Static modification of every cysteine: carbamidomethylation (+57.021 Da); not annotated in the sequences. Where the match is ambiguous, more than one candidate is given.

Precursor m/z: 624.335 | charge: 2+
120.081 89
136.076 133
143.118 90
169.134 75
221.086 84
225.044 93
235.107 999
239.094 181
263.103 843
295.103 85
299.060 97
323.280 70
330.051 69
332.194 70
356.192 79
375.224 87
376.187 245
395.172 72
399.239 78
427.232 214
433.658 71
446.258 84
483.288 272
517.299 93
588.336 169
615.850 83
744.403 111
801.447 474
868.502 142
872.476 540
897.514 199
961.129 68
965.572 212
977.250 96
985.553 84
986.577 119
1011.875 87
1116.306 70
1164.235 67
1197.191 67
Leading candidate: DFLAGGVAAAIS(+27.99)K
How sure: 0.90
Runners-up: -
PTMs: formylation on S12; Formula: C56H90N14O18; Calculated mass: 1246.6558 Da; Matched intensity: 54%; From protein: ADP/ATP translocase 2 (Slc25a5, P51881); Organism: Mus musculus
Explained peaks:
120.081 89 immonium F
136.076 133 none
143.118 90 none
169.134 75 none
221.086 84 none
225.044 93 none
235.107 999 a2+
239.094 181 none
263.103 843 b2+
295.103 85 none
299.060 97 none
323.280 70 none
330.051 69 none
332.194 70 internal-FLA
356.192 79 none
375.224 87 y3+
376.187 245 b3+
395.172 72 none
399.239 78 none
427.232 214 none
433.658 71 none
446.258 84 y4+
483.288 272 none
517.299 93 y5+
588.336 169 y6+
615.850 83 none
744.403 111 none
801.447 474 y9+
868.502 142 none
872.476 540 y10+
897.514 199 none
961.129 68 none
965.572 212 none
977.250 96 none
985.553 84 none
986.577 119 none
1011.875 87 none
1116.306 70 none
1164.235 67 none
1197.191 67 none

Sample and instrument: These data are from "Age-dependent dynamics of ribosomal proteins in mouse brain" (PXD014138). The material is from Mus musculus. Digestion enzyme: trypsin. Recorded on Orbitrap Fusion.